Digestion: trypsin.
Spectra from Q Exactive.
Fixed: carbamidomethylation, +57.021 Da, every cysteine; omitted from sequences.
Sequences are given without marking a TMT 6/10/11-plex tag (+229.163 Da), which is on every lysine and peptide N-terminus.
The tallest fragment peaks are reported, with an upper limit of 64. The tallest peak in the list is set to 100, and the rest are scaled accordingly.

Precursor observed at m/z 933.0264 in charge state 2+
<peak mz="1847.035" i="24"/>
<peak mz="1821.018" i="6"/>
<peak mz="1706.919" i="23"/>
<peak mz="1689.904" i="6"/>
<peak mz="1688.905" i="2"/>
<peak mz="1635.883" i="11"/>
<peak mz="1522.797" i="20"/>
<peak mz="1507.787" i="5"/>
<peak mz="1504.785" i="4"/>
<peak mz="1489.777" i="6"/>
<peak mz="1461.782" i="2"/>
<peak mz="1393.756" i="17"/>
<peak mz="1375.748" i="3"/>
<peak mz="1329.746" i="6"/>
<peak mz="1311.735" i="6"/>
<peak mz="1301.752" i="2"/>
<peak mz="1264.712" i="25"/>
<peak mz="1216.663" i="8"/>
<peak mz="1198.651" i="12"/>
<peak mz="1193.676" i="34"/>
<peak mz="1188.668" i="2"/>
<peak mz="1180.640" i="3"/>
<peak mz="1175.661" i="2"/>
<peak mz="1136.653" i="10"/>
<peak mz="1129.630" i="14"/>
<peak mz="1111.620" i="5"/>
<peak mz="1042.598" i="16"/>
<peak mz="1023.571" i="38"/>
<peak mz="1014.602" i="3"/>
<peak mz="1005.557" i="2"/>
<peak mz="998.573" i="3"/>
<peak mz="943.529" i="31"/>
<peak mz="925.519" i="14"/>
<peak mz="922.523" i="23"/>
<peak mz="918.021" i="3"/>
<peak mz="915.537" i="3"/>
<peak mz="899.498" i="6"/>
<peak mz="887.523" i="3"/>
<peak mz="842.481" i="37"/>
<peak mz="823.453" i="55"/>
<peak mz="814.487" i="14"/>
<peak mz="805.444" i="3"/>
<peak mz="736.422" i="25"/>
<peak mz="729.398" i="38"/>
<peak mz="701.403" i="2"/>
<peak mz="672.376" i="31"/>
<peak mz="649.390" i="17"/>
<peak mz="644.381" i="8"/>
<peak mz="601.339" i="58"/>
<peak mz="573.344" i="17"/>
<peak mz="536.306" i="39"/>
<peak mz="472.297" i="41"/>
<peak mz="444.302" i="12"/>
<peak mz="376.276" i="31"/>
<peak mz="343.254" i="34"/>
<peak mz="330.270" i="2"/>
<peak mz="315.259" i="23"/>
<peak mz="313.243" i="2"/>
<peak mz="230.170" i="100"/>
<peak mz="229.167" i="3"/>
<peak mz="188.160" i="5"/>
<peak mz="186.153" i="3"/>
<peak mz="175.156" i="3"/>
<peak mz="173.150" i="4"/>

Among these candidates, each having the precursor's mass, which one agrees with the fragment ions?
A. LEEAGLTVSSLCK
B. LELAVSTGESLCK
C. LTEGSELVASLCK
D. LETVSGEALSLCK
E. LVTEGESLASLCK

Answer: A

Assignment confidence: 0.99
Peak assignments:
376.276: y1
536.306: y2
649.390: y3
736.422: y4
823.453: y5
922.523: y6
1023.571: y7
1136.653: y8
1193.676: y9
1264.712: y10
1393.756: y11
1522.797: y12
343.254: b1
472.297: b2
601.339: b3
672.376: b4
729.398: b5
842.481: b6
943.529: b7
1042.598: b8
1129.630: b9
1216.663: b10
1329.746: b11
1489.777: b12
805.444: y5-H2O
1005.557: y7-H2O
1175.661: y9-H2O
1375.748: y11-H2O
1504.785: y12-H2O
925.519: b7-H2O
1111.620: b9-H2O
1198.651: b10-H2O
1311.735: b11-H2O
315.259: a1
444.302: a2
573.344: a3
644.381: a4
701.403: a5
814.487: a6
915.537: a7
1014.602: a8
1188.668: a10
1301.752: a11
1461.782: a12
230.170: whole tag